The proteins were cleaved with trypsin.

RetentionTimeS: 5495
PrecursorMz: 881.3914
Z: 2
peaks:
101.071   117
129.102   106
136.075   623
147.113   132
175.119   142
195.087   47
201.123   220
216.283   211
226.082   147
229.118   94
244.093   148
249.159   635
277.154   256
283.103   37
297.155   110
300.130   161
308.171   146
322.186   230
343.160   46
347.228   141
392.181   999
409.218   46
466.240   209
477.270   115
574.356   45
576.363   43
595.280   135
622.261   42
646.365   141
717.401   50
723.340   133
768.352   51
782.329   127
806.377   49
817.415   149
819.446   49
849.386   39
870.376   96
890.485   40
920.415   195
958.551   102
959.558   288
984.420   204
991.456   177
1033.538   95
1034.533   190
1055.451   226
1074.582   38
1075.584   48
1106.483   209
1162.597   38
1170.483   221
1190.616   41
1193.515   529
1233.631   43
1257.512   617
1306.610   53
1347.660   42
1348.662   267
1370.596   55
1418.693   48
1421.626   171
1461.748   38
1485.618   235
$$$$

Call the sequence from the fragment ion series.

The neutral mass calculated from the precursor m/z 881.3914 and charge 2+ is 1760.768 Da.

With water plus a proton (19.018) as the starting point, the y ladder from the C-terminus reads:
y1 175.119: +156.101 = R
y2 322.186: +147.067 = F
y3 409.218: +87.032 = S
y4 466.240: +57.022 = G
y5 595.280: +129.040 = E
y6 723.340: +128.060 = Q
y7 870.376: +147.036 = M(+15.99)
y8 984.420: +114.044 = N
y9 1055.451: +71.031 = A
y10 1170.483: +115.032 = D
y11 1257.512: +87.029 = S
y12 1370.596: +113.084 = L/I
y13 1485.618: +115.022 = D
Gap between the last y ion and the whole peptide (MH+): 276.16 = possibly L/I + Y

The b ladder begins at 1.007 (a proton) and is read from the N-terminus:
b2 277.154: +276.147 = possibly L/I + Y
b3 392.181: +115.027 = D

What the steps support is (276.147 Da)DLSDANM(+15.99)QEGSFR; they leave the rest open. Read L as L or I.

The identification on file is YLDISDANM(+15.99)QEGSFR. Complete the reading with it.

- YL: calculated 276.147, observed 276.147
The peptide's calculated mass is 1760.768 Da.

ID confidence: 0.99
What each peak is: 101.071 (Imm-Q); 136.075 (Imm-Y); 175.119 (y1); 201.123 (internal IS); 229.118 (internal LD); 249.159 (a2); 277.154 (b2); 322.186 (y2); 392.181 (b3); 409.218 (y3); 466.240 (y4); 595.280 (y5); 723.340 (y6); 806.377 (y7-CH4SO); 849.386 (p-CH4SO++); 870.376 (y7); 920.415 (y8-CH4SO); 984.420 (y8); 991.456 (y9-CH4SO); 1055.451 (y9); 1106.483 (y10-CH4SO); 1170.483 (y10); 1193.515 (y11-CH4SO); 1257.512 (y11); 1370.596 (y12); 1421.626 (y13-CH4SO); 1485.618 (y13)